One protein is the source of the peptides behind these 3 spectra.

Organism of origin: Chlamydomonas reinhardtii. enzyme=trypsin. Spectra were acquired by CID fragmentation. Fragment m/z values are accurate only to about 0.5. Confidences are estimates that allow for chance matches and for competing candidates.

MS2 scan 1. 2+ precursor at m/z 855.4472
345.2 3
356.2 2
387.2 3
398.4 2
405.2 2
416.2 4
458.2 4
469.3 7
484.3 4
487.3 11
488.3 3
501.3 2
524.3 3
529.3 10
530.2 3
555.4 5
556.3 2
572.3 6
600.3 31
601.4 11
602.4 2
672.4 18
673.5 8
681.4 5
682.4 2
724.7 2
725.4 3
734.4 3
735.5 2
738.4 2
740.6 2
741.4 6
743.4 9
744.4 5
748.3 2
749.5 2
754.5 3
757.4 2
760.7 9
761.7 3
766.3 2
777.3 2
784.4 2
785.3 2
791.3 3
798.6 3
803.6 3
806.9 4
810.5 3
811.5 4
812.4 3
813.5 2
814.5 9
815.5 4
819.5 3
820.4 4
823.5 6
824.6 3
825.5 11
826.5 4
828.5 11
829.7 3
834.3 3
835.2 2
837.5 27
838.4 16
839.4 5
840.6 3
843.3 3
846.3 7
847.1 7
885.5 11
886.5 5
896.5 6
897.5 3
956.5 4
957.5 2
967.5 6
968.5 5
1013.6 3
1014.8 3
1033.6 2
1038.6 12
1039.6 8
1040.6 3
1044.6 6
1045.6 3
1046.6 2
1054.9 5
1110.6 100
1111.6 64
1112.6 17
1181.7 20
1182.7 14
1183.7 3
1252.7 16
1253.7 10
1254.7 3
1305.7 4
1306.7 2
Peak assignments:
* 345.2 = b4
* 387.2 = y3-H2O
* 405.2 = y3
* 458.2 = b5
* 487.3 = y4-NH3
* 488.3 = y4-NH3+i
* 501.3 = a6
* 529.3 = b6
* 530.2 = b6+i
* 572.3 = a7
* 600.3 = b7
* 601.4 = b7+i
* 672.4 = y6
* 673.5 = y6+i
* 725.4 = y7-H2O
* 743.4 = y7
* 744.4 = y7+i
* 814.5 = y8
* 815.5 = y8+i
* 825.5 = b10
* 826.5 = b10+i
* 885.5 = y9
* 886.5 = y9+i
* 896.5 = b11
* 897.5 = b11+i
* 956.5 = y10
* 957.5 = y10+i
* 967.5 = b12
* 1013.6 = y11
* 1038.6 = b13
* 1039.6 = b13+i
* 1110.6 = y12
* 1111.6 = y12+i
* 1181.7 = y13
* 1182.7 = y13+i
* 1252.7 = y14
* 1253.7 = y14+i
* 1305.7 = b16
* 1306.7 = b16+i
Candidate peptides:
* AMAAIAAPGAAAAPAVEEK - confident, 99%

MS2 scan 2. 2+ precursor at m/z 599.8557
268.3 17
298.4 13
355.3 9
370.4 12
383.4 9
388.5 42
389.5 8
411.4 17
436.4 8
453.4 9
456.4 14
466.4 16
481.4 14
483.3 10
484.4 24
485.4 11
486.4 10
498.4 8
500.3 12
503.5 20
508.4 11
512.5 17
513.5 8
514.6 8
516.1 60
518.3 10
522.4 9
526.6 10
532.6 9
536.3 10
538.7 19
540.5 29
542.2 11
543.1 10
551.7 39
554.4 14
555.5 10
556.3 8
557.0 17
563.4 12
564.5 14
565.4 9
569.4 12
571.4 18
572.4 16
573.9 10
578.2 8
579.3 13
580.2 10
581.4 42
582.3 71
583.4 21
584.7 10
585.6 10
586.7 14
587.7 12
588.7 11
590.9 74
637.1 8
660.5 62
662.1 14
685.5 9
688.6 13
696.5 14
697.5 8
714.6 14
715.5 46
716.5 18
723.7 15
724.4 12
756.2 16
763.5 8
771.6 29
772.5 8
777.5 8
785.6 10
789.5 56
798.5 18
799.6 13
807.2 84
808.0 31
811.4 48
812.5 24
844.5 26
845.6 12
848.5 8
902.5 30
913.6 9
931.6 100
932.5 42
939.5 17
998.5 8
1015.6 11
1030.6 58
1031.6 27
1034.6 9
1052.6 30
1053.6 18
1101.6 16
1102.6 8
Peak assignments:
* 268.3 = b3
* 355.3 = b4
* 388.5 = y3
* 389.5 = y3+i
* 516.1 = y9²⁺
* 551.7 = y10²⁺
* 579.3 = b6-H2O
* 590.9 = p-H2O²⁺
* 696.5 = b7
* 715.5 = y6
* 716.5 = y6+i
* 811.4 = b8
* 812.5 = b8+i
* 844.5 = y7
* 845.6 = y7+i
* 913.6 = y8-H2O
* 931.6 = y8
* 932.5 = y8+i
* 939.5 = b9
* 1030.6 = y9
* 1031.6 = y9+i
* 1034.6 = b10-H2O
* 1052.6 = b10
* 1053.6 = b10+i
* 1101.6 = y10
* 1102.6 = y10+i
Candidate peptides:
* PAVSEIVDKLK - confident, 99%

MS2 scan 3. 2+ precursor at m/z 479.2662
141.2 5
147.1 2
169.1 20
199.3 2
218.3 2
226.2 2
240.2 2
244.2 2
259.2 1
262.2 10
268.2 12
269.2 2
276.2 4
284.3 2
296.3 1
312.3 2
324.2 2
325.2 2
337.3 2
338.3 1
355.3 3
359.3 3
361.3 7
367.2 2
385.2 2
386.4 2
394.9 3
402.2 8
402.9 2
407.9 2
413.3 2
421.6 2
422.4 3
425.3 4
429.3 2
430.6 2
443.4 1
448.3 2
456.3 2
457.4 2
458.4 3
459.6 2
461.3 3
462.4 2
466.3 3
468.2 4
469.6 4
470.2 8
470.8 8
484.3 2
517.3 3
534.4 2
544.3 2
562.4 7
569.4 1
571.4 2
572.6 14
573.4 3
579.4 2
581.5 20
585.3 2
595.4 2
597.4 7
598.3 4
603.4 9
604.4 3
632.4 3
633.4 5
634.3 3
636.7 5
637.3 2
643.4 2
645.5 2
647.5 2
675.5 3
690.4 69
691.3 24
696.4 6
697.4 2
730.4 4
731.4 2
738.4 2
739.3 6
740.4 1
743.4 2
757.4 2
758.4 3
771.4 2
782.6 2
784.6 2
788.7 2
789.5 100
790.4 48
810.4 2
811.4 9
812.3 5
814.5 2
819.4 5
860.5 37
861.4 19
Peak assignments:
* 141.2 = a2
* 169.1 = b2
* 262.2 = y2
* 268.2 = b3
* 355.3 = b4
* 361.3 = y3
* 466.3 = b5-H2O
* 470.2 = p-H2O²⁺
* 484.3 = b5
* 597.4 = b6
* 598.3 = b6+i
* 603.4 = y5
* 604.4 = y5+i
* 690.4 = y6
* 691.3 = y6+i
* 696.4 = b7
* 697.4 = b7+i
* 771.4 = y7-H2O
* 789.5 = y7
* 790.4 = y7+i
* 811.4 = b8
* 812.3 = b8+i
* 860.5 = y8
* 861.4 = y8+i
Candidate peptides:
* PAVSEIVDK - confident, 99%

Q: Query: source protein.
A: Uncharacterized protein (CHLRE_13g581650v5, A0A2K3D0E8).

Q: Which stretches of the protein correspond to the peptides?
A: PAVSEIVDK (35-43), PAVSEIVDKLK (35-45), AMAAIAAPGAAAAPAVEEK (74-92).

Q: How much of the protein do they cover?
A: That is 30 of 162 residues, so 19%.